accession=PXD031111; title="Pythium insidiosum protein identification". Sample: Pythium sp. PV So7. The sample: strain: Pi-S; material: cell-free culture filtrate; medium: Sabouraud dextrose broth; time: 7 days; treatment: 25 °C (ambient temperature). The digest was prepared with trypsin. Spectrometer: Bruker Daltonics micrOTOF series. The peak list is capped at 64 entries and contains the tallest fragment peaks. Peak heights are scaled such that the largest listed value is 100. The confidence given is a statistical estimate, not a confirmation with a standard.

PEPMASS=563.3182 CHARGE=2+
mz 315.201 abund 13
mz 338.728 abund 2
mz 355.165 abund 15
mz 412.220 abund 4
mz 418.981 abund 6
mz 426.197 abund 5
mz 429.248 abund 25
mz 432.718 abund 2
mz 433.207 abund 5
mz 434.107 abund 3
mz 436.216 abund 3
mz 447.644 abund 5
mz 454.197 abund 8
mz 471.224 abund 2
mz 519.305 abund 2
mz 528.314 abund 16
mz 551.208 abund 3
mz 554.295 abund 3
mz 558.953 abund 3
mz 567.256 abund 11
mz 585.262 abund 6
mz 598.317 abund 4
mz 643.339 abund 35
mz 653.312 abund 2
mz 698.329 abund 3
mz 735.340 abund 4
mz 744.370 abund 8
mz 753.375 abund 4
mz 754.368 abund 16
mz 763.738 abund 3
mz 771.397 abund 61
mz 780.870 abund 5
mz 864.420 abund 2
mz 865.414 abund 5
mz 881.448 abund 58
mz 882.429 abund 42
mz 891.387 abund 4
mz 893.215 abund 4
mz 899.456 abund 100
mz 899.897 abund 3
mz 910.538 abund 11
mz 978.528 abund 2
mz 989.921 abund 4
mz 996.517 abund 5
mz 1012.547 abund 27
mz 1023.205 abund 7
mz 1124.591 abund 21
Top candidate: LLQQDVNPAK
Match probability: 99%
Mods: none | Molecular formula: C49H84N14O16 | Calculated mass: 1124.6190 Da | Error: +2.6 ppm | Matched intensity: 70% | Observed mass: 1124.622 Da
Peak annotations: {"315.201": "y3", "412.220": "y4-NH3", "426.197": "internal DVNP", "429.248": "y4", "528.314": "y5", "598.317": "b5", "643.339": "y6", "754.368": "y7-NH3", "771.397": "y7", "881.448": "y8-H2O", "882.429": "y8-NH3", "899.456": "y8", "1012.547": "y9"}